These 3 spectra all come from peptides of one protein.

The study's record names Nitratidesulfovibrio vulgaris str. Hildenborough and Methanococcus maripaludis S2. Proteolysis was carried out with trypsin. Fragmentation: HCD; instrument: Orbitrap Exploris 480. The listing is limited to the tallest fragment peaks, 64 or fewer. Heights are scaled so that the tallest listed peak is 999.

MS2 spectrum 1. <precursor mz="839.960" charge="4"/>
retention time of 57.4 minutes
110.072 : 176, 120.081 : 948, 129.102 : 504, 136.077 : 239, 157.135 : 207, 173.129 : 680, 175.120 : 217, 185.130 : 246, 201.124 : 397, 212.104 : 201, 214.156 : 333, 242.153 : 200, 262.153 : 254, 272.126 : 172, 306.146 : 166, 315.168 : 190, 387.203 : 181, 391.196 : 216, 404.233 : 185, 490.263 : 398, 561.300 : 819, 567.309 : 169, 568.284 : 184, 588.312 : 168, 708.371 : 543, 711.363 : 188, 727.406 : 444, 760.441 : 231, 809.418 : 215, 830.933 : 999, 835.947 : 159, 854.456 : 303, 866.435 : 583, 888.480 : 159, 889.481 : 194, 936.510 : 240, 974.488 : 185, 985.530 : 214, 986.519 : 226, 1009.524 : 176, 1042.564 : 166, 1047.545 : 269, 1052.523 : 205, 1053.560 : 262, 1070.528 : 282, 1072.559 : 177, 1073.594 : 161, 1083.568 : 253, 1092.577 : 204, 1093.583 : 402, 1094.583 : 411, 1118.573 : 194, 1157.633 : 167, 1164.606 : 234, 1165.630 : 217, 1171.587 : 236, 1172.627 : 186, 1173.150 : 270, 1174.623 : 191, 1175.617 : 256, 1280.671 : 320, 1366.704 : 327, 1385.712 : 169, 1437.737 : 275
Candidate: SLNAFLDAVKDVLASEGKLTLTGFGTFAVESR
Confidence in the match: 90%
Matched peaks: 175.120 y(1) | 262.153 y(2) | 391.196 y(3) | 490.263 y(4) | 561.300 y(5) | 708.371 y(6) | 809.418 y(7) | 866.435 y(8) | 1070.528 y(10) | 1171.587 y(11) | 1385.712 y(13) | 1042.564 y(20)++ | 201.124 b(2) | 315.168 b(3) | 1174.623 b(11) | 1052.523 y(10)-H2O | 1083.568 y(21)-NH3++ | 173.129 a(2) | 306.146 int. TGF | 120.081 F immonium | 1175.617 b(11) isotope

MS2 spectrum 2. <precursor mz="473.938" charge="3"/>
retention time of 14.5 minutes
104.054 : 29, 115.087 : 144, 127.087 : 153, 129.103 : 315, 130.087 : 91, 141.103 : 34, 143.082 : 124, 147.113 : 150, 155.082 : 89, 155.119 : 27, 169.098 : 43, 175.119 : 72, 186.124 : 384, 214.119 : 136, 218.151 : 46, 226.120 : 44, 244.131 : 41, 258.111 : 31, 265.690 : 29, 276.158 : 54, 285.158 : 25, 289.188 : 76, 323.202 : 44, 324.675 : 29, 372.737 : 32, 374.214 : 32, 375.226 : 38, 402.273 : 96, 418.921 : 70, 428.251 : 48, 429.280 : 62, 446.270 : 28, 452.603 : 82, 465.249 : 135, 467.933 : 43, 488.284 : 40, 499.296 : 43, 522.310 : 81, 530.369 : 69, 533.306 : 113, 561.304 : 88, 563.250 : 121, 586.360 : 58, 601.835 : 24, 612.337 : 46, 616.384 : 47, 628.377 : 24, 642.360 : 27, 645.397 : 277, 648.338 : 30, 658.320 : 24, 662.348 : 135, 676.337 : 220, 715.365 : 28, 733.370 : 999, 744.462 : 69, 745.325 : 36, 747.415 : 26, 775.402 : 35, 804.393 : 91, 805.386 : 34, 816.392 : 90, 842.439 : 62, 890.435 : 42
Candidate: M[Oxidation]TKADLVDKIAAK
Confidence in the match: 99%
Matched peaks: 147.113 y(1) | 218.151 y(2) | 289.188 y(3) | 402.273 y(4) | 530.369 y(5) | 265.690 y(5)++ | 645.397 y(6) | 323.202 y(6)++ | 744.462 y(7) | 372.737 y(7)++ | 429.280 y(8)++ | 522.310 y(10)++ | 586.360 y(11)++ | 563.250 b(5) | 676.337 b(6) | 775.402 b(7) | 890.435 b(8) | 601.835 b(11)++ | 129.103 y(1)-H2O | 130.087 y(1)-NH3 | 628.377 y(6)-NH3 | 612.337 b(6)-CH4SO | 658.320 b(6)-H2O | 648.338 a(6) | 747.415 a(7) | 452.603 parent-CH4SO+++ | 467.933 parent-H2O+++ | 428.251 int. KADL | 104.054 M immonium

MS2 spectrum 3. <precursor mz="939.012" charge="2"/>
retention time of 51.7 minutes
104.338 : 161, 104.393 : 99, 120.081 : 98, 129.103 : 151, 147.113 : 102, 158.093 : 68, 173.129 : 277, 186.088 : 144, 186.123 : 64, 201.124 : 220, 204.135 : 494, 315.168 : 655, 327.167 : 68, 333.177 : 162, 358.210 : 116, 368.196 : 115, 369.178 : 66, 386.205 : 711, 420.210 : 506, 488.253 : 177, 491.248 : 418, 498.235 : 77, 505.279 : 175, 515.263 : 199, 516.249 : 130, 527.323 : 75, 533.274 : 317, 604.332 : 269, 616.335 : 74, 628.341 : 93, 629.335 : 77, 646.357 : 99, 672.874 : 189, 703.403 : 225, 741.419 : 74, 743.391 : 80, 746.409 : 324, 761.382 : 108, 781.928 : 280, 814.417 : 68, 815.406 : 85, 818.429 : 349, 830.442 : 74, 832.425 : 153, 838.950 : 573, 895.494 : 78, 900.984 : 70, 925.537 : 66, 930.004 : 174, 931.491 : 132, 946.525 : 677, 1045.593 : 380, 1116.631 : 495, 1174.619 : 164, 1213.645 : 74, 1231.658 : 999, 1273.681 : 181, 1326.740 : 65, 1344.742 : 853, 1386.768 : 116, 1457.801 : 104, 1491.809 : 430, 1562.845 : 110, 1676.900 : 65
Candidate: SLNAFLDAVKDVLASEGK
Confidence in the match: 99%
Matched peaks: 147.113 y(1) | 204.135 y(2) | 333.177 y(3) | 420.210 y(4) | 491.248 y(5) | 604.332 y(6) | 703.403 y(7) | 818.429 y(8) | 946.525 y(9) | 1045.593 y(10) | 1116.631 y(11) | 1231.658 y(12) | 616.335 y(12)++ | 1344.742 y(13) | 672.874 y(13)++ | 1491.809 y(14) | 746.409 y(14)++ | 1562.845 y(15) | 781.928 y(15)++ | 1676.900 y(16) | 838.950 y(16)++ | 895.494 y(17)++ | 201.124 b(2) | 315.168 b(3) | 386.205 b(4) | 533.274 b(5) | 646.357 b(6) | 761.382 b(7) | 832.425 b(8) | 931.491 b(9) | 1174.619 b(11) | 1273.681 b(12) | 1386.768 b(13) | 1457.801 b(14) | 129.103 y(1)-H2O | 186.123 y(2)-H2O | 1213.645 y(12)-H2O | 1326.740 y(13)-H2O | 830.442 y(16)-NH3++ | 368.196 b(4)-H2O | 369.178 b(4)-NH3 | 515.263 b(5)-H2O | 516.249 b(5)-NH3 | 629.335 b(6)-NH3 | 814.417 b(8)-H2O | 173.129 a(2) | 358.210 a(4) | 505.279 a(5) | 930.004 parent-H2O++ | 158.093 int. NA-CO | 186.088 int. NA | 120.081 F immonium

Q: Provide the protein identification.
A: DNA-binding protein HU (hup-3, Q72B43, Nitratidesulfovibrio vulgaris).

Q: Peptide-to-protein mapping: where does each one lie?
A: MTKADLVDKIAAK (1-13), SLNAFLDAVKDVLASEGK (24-41), SLNAFLDAVKDVLASEGKLTLTGFGTFAVESR (24-55).

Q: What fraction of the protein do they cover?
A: 45 of 90 residues; coverage 50%.